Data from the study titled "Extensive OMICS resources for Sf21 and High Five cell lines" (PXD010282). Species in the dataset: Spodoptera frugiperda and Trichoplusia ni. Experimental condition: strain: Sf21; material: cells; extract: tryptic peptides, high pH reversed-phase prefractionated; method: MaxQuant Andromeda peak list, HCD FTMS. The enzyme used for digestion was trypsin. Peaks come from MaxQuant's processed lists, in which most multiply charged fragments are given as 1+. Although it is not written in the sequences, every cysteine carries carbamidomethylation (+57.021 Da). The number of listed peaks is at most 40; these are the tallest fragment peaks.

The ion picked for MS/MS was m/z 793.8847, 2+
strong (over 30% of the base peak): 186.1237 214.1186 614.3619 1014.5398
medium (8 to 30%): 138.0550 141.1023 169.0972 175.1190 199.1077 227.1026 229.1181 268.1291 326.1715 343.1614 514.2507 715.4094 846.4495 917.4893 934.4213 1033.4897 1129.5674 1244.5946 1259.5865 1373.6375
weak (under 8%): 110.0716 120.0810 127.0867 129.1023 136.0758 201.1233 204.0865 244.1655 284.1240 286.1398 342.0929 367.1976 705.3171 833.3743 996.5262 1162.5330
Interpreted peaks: 175.1190 -> y1, 201.1233 -> a2, 229.1181 -> b2, 705.3171 -> y6, 833.3743 -> y7, 934.4213 -> y8, 1033.4897 -> y9, 1162.5330 -> y10, 1259.5865 -> y11
Top hit: LDVPEVTQSEEGQR [99%]
Molecular formula: C65H107N19O27 | Calculated monoisotopic mass: 1585.7584 Da | Precursor mass error: -2.2 ppm | Matched intensity: 16% | Cleavages seen: 8 of 13 | Neutral mass: 1585.755 Da | Order not fixed by the main ion series: L1-D2, S9-Q13
Probably co-isolated: NVEDDPAMTPGSVVR (2+, m/z 793.88): 214.1186 -> b2, 343.1614 -> b3, 614.3619 -> y6, 715.4094 -> y7, 846.4495 -> y8, 917.4893 -> y9, 1014.5398 -> y10, 1129.5674 -> y11, 1244.5946 -> y12, 1373.6375 -> y13